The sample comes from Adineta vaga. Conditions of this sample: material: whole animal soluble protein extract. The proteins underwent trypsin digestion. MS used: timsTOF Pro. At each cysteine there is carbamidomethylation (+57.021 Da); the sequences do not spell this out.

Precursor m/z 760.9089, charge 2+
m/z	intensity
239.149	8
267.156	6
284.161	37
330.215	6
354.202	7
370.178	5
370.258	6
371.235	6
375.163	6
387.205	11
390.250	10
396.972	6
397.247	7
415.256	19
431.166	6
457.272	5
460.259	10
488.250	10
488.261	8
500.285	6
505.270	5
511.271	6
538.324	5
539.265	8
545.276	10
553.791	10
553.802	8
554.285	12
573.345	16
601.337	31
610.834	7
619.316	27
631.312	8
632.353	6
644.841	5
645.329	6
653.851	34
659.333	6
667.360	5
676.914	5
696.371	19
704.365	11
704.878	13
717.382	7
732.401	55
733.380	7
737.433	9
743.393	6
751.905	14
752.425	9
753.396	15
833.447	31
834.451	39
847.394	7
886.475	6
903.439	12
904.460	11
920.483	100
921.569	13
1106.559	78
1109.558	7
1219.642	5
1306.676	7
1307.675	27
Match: LTSLWSTLNDSKR
P(correct): 99%
Elemental formula: C66H109N19O22
Calculated monoisotopic mass: 1519.7995 Da
Explained intensity: 57%
Bonds covered: 10 of 12
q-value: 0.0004
Protein: TOG domain-containing protein (XAT740_LOCUS32295, A0A815IIE7)
Order not fixed by the main ion series: S11-R13
Fragment annotation:
m/z 920.483: y8
m/z 1106.559: y9
m/z 732.401: y6
m/z 284.161: b3-H2O
m/z 653.851: y11++
m/z 601.337: b5
m/z 833.447: y7
m/z 619.316: y5
m/z 415.256: b4
m/z 751.905: p-H2O++
m/z 704.365: y12++
m/z 387.205: internal SLW
m/z 488.250: y4-NH3
m/z 553.791: y9++
m/z 390.250: y3
m/z 545.276: y9-NH3++
m/z 397.247: b4-H2O
m/z 1306.676: y11
m/z 645.329: y11-NH3++
m/z 505.270: y4
m/z 644.841: y11-H2O++
m/z 1219.642: y10